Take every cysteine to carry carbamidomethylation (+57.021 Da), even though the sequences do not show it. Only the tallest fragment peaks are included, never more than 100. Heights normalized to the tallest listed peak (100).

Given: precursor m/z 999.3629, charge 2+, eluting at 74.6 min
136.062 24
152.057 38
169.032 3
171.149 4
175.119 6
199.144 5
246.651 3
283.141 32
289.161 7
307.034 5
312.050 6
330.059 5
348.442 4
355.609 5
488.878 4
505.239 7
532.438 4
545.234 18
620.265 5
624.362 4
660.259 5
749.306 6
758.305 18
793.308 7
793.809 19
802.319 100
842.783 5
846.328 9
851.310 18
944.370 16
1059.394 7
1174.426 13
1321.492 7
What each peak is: 171.149 = a2, 175.119 = y1, 199.144 = b2, 289.161 = y2, 505.239 = y4, 620.265 = y5, 851.310 = y15-H3PO4 2+
Rank 1: VVPGQFDDADS[Phospho]S[Phospho]DSENR - 0.90
Monoisotopic mass: 1996.7089 Da
Precursor error: +1.2 ppm
Matched intensity: 12%
Bond coverage: 5 of 16
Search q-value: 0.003
Protein: Serine/threonine-protein kinase RIO1 (RIOK1, Q9BRS2)
Residues: 11-27
Precursor neutral mass: 1996.711 Da
Stretches of unproven order: P3-S12, S14-E15

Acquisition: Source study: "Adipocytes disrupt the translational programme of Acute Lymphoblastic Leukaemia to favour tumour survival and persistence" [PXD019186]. Organism(s): Homo sapiens. Experimental condition: strain: Nalm-6; material: leukaemia cells isolated from co-culture; health: acute lymphoblastic leukaemia; medium: RPMI 1640 with 10% FBS; extract: phosphopeptides (TiO2 enrichment). Digestion was done with trypsin. Note that the instrument was Q Exactive.